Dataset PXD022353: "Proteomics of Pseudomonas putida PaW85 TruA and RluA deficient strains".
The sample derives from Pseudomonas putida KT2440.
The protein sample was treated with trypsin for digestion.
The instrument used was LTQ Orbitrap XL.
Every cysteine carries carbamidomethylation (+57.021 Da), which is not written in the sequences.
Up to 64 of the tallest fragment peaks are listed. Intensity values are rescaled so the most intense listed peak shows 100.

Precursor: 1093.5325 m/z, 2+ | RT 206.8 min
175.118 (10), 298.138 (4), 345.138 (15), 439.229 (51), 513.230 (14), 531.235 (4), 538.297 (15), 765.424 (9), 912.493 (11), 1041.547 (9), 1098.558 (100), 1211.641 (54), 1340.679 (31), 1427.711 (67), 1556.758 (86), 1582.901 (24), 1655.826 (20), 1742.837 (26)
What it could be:
1) VSEQSVESELGEFNLVTYR (99%)
Mods: none
Formula: C95H148N24O35
Calculated monoisotopic mass: 2185.0539 Da
Explained intensity: 89%
Fragment annotation: 175.118 [y1], 298.138 [b3-H2O], 345.138 [SEQ internal], 439.229 [y3], 513.230 [b5-H2O], 531.235 [b5], 538.297 [y4], 765.424 [y6], 912.493 [y7], 1098.558 [y9], 1211.641 [y10], 1340.679 [y11], 1427.711 [y12], 1556.758 [y13], 1655.826 [y14]